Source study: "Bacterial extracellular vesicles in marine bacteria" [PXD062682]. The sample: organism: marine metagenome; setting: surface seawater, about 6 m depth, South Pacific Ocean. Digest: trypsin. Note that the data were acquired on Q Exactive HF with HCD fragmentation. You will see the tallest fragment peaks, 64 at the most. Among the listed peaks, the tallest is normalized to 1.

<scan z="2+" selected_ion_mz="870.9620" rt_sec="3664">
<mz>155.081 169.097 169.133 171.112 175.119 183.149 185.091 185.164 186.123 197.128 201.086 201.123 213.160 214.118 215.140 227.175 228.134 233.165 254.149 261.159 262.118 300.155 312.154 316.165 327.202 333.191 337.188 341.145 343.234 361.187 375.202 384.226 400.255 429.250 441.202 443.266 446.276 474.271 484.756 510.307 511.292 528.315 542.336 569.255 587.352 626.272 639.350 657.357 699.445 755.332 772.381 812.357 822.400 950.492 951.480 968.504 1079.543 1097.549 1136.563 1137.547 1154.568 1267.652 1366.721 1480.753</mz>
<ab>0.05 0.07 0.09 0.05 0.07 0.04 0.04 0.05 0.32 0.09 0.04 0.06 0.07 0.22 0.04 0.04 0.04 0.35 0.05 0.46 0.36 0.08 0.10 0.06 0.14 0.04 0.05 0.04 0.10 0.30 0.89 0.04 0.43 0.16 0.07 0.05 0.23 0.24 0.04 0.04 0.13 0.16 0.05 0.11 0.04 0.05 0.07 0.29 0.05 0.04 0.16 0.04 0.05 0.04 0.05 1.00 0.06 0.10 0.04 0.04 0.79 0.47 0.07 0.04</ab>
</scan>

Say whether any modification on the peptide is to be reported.
The answer is no.

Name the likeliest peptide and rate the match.
IFNVLGEPVDEQGPVK
Probability: 99%

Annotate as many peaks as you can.
155.08: internal GP | 169.13: internal PV-28 | 171.11: internal LG | 185.16: internal VL-28 | 186.12: internal NV-28 | 197.13: internal PV | 213.16: internal VL | 214.12: internal NV | 233.17: a2 | 254.15: internal GPV | 261.16: b2 | 262.12: internal FN | 300.16: internal LGE | 312.15: internal PVD | 327.20: internal NVL | 343.23: y3 | 361.19: internal FNV | 375.20: b3 | 384.23: internal NVLG | 400.26: y4 | 446.28: a4 | 474.27: b4 | 484.76: y9(2+) | 511.29: y5-17 | 528.32: y5 | 569.26: internal PVDEQ | 587.35: b5 | 639.35: y6-18 | 657.36: y6 | 772.38: y7 | 950.49: y9-18 | 951.48: y9-17 | 968.50: y9 | 1079.54: y10-18 | 1097.55: y10 | 1136.56: y11-18 | 1137.55: y11-17 | 1154.57: y11 | 1267.65: y12 | 1366.72: y13 | 1480.75: y14